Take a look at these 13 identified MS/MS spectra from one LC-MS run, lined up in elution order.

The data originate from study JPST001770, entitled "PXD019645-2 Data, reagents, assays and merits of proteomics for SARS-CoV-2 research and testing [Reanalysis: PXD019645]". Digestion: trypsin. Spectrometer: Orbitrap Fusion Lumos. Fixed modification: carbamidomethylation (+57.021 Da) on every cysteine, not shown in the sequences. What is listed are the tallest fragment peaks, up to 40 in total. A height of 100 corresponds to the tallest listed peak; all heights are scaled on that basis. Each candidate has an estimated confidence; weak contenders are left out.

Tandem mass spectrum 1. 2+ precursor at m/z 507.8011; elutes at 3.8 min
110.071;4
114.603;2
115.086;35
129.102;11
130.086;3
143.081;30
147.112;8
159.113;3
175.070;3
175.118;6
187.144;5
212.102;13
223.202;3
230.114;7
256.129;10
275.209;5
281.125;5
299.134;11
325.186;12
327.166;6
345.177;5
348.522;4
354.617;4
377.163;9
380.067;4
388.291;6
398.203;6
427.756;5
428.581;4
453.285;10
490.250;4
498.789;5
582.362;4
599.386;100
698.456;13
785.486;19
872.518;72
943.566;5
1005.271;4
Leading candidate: AASSVPNLKK
ID confidence: very high, 99%
Competing matches: none found
Share of listed intensity explained: 79% | Order not shown by the fragments: P6-N7
Peaks accounted for: y1 = 147.112 | y2 = 275.209 | y3 = 388.291 | y5 = 599.386 | y6 = 698.456 | y7 = 785.486 | y8 = 872.518 | b2 = 143.081 | b3 = 230.114 | y1-H2O = 129.102 | y1-NH3 = 130.086 | y5-NH3 = 582.362 | y8-H2O++ = 427.756 | b3-H2O = 212.102 | b4-H2O = 299.134 | b5-H2O = 398.203 | a2 = 115.086 | internal SS = 175.070 | internal PNL = 325.186 | internal ASSV = 345.177

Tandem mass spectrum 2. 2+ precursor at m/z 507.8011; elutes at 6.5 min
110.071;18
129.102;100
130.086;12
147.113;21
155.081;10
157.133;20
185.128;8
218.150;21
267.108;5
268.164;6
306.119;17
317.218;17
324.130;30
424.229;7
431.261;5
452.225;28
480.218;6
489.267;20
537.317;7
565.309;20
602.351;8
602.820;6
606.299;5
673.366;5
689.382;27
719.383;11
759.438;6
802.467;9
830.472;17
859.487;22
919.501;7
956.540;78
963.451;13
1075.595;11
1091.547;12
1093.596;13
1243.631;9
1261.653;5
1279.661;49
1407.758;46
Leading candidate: AIATQVGINK
ID confidence: high, 90%
Competing matches: none found
Share of listed intensity explained: 26% | Order not shown by the fragments: A1-I2, T4-V6, G7-N9
Peaks accounted for: y1 = 147.113 | y4 = 431.261 | y7 = 759.438 | y8 = 830.472 | b2 = 185.128 | y1-H2O = 129.102 | y1-NH3 = 130.086 | a2 = 157.133

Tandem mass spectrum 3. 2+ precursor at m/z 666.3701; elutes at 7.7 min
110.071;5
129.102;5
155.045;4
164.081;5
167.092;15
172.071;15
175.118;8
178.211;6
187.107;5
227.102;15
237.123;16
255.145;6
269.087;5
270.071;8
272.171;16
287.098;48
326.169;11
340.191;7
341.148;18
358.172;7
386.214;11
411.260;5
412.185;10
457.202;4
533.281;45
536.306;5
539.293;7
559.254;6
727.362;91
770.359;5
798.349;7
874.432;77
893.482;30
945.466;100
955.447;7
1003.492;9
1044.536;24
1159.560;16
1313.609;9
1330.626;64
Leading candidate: IPEVPGSLPASHK
ID confidence: high, 90%
Competing matches: none found
Share of listed intensity explained: 8% | Order not shown by the fragments: I1-E3, G6-L8, P9-K13
Peaks accounted for: y5 = 539.293 | y9 = 893.482 | b3 = 340.191 | b5 = 536.306 | y1-H2O = 129.102 | immonium H = 110.071

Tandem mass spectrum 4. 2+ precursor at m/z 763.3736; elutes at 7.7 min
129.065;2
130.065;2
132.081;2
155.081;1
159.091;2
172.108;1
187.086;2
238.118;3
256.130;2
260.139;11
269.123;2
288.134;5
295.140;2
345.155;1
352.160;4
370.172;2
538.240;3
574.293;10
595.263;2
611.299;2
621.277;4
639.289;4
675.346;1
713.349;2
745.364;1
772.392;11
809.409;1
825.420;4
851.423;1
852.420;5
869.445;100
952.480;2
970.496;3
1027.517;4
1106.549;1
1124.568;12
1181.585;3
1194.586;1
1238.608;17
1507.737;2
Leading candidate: TWGGPGTPPTPSGTGR
ID confidence: very high, 99%
Competing matches: none found
Share of listed intensity explained: 85% | Order not shown by the fragments: T1-W2, P11-R16
Peaks accounted for: y6 = 574.293 | y7 = 675.346 | y8 = 772.392 | y9 = 869.445 | y10 = 970.496 | y11 = 1027.517 | y12 = 1124.568 | y13 = 1181.585 | y14 = 1238.608 | b2 = 288.134 | b3 = 345.155 | y9-NH3 = 852.420 | y10-H2O = 952.480 | y12-H2O = 1106.549 | y14-NH3++ = 611.299 | b6-H2O = 538.240 | b7-H2O = 639.289 | a2 = 260.139 | internal GP = 155.081 | internal PGT-H2O = 238.118 | internal PGT = 256.130 | internal GGPG = 269.123 | immonium W = 159.091

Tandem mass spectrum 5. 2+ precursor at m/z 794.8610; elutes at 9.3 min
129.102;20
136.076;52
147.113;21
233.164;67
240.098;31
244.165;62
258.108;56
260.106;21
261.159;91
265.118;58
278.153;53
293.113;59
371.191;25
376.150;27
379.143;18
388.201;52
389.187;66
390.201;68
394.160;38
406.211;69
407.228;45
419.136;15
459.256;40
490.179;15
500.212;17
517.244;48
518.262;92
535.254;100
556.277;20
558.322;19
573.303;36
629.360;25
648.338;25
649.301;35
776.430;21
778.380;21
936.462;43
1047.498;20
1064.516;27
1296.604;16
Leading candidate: YETMQCFAVSQPK
ID confidence: very high, 99%
Competing matches: none found
Share of listed intensity explained: 35% | Order not shown by the fragments: Y1-E2, S10-Q11
Peaks accounted for: y1 = 147.113 | y2 = 244.165 | y4 = 459.256 | y5 = 558.322 | y6 = 629.360 | y7 = 776.430 | y8 = 936.462 | y9 = 1064.516 | y11 = 1296.604 | b2 = 293.113 | b3 = 394.160 | y1-H2O = 129.102 | y9-NH3 = 1047.498 | b3-H2O = 376.150 | a2 = 265.118 | internal CFA = 379.143 | immonium Y = 136.076

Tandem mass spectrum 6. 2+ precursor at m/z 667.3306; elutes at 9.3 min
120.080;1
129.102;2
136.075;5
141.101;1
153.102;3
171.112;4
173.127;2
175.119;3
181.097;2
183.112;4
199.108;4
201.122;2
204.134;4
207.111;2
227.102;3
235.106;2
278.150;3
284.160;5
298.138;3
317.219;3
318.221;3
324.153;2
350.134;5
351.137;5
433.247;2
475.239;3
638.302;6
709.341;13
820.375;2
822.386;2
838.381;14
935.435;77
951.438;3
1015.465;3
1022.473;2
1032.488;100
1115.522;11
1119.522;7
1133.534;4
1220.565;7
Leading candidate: ISTPPEAYWNR
ID confidence: very high, 99%
Competing matches: none found
Share of listed intensity explained: 85% | Order not shown by the fragments: W9-N10
Peaks accounted for: y1 = 175.119 | y3 = 475.239 | y4 = 638.302 | y5 = 709.341 | y6 = 838.381 | y7 = 935.435 | y8 = 1032.488 | y9 = 1133.534 | y10 = 1220.565 | b2 = 201.122 | y6-H2O = 820.375 | y8-NH3 = 1015.465 | y9-H2O = 1115.522 | b2-H2O = 183.112 | b3-H2O = 284.160 | a2 = 173.127 | internal TP-CO = 171.112 | internal TP-H2O = 181.097 | internal TP = 199.108 | internal AY-CO = 207.111 | internal PE = 227.102 | internal AY = 235.106 | internal PEA = 298.138 | internal PPE = 324.153 | immonium Y = 136.075

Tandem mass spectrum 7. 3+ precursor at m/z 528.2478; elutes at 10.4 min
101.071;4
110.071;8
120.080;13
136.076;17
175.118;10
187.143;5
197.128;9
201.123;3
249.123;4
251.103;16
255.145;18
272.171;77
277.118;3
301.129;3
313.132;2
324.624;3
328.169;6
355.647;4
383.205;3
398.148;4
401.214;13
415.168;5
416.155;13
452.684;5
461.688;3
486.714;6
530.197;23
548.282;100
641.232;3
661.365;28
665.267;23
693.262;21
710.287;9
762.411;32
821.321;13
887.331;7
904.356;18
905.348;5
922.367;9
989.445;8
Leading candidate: DYHNYQTLFEPR
ID confidence: very high, 99%
Competing matches: none found
Share of listed intensity explained: 88% | Order not shown by the fragments: D1-H3
Peaks accounted for: y1 = 175.118 | y2 = 272.171 | y3 = 401.214 | y4 = 548.282 | y5 = 661.365 | y6 = 762.411 | b3 = 416.155 | b4 = 530.197 | b5 = 693.262 | b6 = 821.321 | b7 = 922.367 | b7++ = 461.688 | y2-NH3 = 255.145 | y3-H2O = 383.205 | b3-H2O = 398.148 | b7-H2O = 904.356 | b7-NH3 = 905.348 | b7-H2O++ = 452.684 | a2 = 251.103 | a5 = 665.267 | internal FE-CO = 249.123 | internal FE = 277.118 | internal YH = 301.129 | internal YHN = 415.168 | immonium Q = 101.071 | immonium H = 110.071 | immonium F = 120.080 | immonium Y = 136.076

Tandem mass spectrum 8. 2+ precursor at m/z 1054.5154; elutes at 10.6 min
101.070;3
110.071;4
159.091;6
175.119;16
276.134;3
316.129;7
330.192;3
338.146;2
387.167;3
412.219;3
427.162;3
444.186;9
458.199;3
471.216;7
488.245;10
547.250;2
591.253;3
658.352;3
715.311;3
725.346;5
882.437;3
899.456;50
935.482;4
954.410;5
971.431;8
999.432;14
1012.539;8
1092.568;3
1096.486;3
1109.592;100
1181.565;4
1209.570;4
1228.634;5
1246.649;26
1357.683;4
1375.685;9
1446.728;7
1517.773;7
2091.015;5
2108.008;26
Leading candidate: WEQFAAEHPLPGSGLPTDR
ID confidence: very high, 99%
Competing matches: none found
Share of listed intensity explained: 92% | Order not shown by the fragments: W1-E2, P11-S13, G14-L15, P16-D18
Peaks accounted for: y1 = 175.119 | y4 = 488.245 | y6 = 658.352 | y9 = 899.456 | y10 = 1012.539 | y11 = 1109.592 | y12 = 1246.649 | y13 = 1375.685 | y14 = 1446.728 | y15 = 1517.773 | b2 = 316.129 | b3 = 444.186 | b4 = 591.253 | b8 = 999.432 | b9 = 1096.486 | b10 = 1209.570 | y4-NH3 = 471.216 | y9-NH3 = 882.437 | y11-NH3 = 1092.568 | y12-H2O = 1228.634 | y13-H2O = 1357.683 | b3-NH3 = 427.162 | b6-H2O = 715.311 | a8 = 971.431 | a10 = 1181.565 | prec = 2108.008 | internal QF = 276.134 | internal AEH = 338.146 | internal PGSGL = 412.219 | immonium Q = 101.070 | immonium H = 110.071 | immonium W = 159.091

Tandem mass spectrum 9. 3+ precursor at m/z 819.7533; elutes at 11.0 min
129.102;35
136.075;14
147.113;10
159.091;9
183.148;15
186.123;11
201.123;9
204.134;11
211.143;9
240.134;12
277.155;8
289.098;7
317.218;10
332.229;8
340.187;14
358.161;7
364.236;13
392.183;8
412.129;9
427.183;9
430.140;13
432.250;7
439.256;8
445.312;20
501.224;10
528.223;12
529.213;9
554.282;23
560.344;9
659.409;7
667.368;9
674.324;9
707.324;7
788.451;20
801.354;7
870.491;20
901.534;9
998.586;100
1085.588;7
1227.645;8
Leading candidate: QCTGVWNQKDELPIEVDLGKK
ID confidence: high, 90%
Competing matches: none found
Share of listed intensity explained: 66% | Order not shown by the fragments: Q1-C2, T3-L12, G19-K20
Peaks accounted for: y1 = 147.113 | y3 = 332.229 | y4 = 445.312 | y5 = 560.344 | y6 = 659.409 | y7 = 788.451 | y8 = 901.534 | y9 = 998.586 | b2 = 289.098 | y1-H2O = 129.102 | b4-NH3 = 430.140 | b5-H2O = 528.223 | internal LP-CO = 183.148 | internal GK = 186.123 | internal LP = 211.143 | internal ELP = 340.187 | internal DEL = 358.161 | internal PIEV = 439.256 | internal PIEVD = 554.282 | internal PIEVDL = 667.368 | immonium W = 159.091

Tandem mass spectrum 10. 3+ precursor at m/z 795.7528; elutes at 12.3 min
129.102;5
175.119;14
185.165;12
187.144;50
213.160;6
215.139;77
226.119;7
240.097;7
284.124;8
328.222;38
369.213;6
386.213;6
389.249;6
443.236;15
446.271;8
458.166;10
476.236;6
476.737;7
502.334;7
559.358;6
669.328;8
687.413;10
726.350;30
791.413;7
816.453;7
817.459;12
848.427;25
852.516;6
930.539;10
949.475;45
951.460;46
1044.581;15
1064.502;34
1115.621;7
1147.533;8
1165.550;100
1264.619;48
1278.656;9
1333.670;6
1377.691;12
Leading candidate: EKLPSLALPEGLGEPQGPEGPGGR
ID confidence: high, 90%
Competing matches: none found
Share of listed intensity explained: 19% | Order not shown by the fragments: E1-L8, P9-E14, P15-Q16, P18-E19, P21-G23
Peaks accounted for: y1 = 175.119 | y4 = 386.213 | y5 = 443.236 | y7 = 669.328 | y8 = 726.350 | y10 = 951.460 | y10++ = 476.236 | b8 = 852.516 | y10++ iso1 = 476.737

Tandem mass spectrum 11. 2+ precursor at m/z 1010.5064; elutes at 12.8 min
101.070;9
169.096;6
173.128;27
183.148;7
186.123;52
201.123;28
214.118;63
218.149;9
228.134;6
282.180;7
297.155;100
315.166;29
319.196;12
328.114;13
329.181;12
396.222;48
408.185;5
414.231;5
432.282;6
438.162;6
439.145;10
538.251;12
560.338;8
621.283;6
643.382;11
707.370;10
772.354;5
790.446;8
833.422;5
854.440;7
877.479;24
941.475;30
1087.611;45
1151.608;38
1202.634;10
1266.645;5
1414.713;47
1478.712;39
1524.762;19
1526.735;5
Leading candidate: NVTVQPDDPISFM(+15.99)QLTAK
ID confidence: very high, 99%
Competing matches: none found
Share of listed intensity explained: 85% | Order not shown by the fragments: N1-V2, P6-D7, P9-I10, A17-K18
Peaks accounted for: y2 = 218.149 | y3 = 319.196 | y4 = 432.282 | y5 = 560.338 | y6 = 707.370 | y7 = 854.440 | y8 = 941.475 | y10 = 1151.608 | y11 = 1266.645 | y13 = 1478.712 | b2 = 214.118 | b3 = 315.166 | b4 = 414.231 | y2-NH3 = 201.123 | y7-CH4SO = 790.446 | y8-CH4SO = 877.479 | y10-CH4SO = 1087.611 | y11-CH4SO = 1202.634 | y13-CH4SO = 1414.713 | b3-H2O = 297.155 | b4-H2O = 396.222 | a2 = 186.123 | internal VQ = 228.134 | internal PDD = 328.114 | internal TVQ = 329.181 | internal PDDPI = 538.251 | immonium Q = 101.070

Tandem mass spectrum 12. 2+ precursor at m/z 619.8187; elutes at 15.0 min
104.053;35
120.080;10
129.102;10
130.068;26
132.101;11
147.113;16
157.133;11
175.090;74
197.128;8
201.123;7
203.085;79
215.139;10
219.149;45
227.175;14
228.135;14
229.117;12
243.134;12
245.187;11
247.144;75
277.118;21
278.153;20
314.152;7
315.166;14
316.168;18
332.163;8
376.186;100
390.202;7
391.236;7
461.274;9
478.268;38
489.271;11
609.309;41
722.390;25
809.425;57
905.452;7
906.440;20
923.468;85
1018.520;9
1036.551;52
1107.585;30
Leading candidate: MALNSLMSLMK
ID confidence: very high, 99%
Competing matches: none found
Share of listed intensity explained: 62% | Order not shown by the fragments: none
Peaks accounted for: y1 = 147.113 | y2 = 278.153 | y3 = 391.236 | y4 = 478.268 | y5 = 609.309 | y6 = 722.390 | y7 = 809.425 | y8 = 923.468 | y9 = 1036.551 | y10 = 1107.585 | b2 = 203.085 | b3 = 316.168 | y1-H2O = 129.102 | y8-H2O = 905.452 | y8-NH3 = 906.440 | a2 = 175.090 | internal SL = 201.123 | internal LN = 228.135 | internal SLM-H2O = 314.152 | internal LNS = 315.166 | internal SLM = 332.163 | immonium M = 104.053

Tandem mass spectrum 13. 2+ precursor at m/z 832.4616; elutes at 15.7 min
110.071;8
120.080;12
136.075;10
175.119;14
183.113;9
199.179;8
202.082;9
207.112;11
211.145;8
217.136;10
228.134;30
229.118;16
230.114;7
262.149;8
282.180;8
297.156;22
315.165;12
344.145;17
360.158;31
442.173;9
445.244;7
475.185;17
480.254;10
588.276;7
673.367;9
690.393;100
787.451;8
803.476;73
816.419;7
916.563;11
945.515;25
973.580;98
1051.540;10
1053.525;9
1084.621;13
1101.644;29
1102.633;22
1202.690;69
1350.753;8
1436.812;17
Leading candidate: LNSFTQGILPIAFSR
ID confidence: very high, 99%
Competing matches: none found
Share of listed intensity explained: 69% | Order not shown by the fragments: L1-N2, P10-I11, A12-F13
Peaks accounted for: y1 = 175.119 | y2 = 262.149 | y4 = 480.254 | y6 = 690.393 | y7 = 803.476 | y8 = 916.563 | y9 = 973.580 | y10 = 1101.644 | y11 = 1202.690 | y13 = 1436.812 | b2 = 228.134 | b3 = 315.165 | y6-NH3 = 673.367 | y10-NH3 = 1084.621 | b3-H2O = 297.156 | internal NS = 202.082 | internal LP = 211.145 | internal TQ = 230.114 | internal PIA = 282.180 | immonium F = 120.080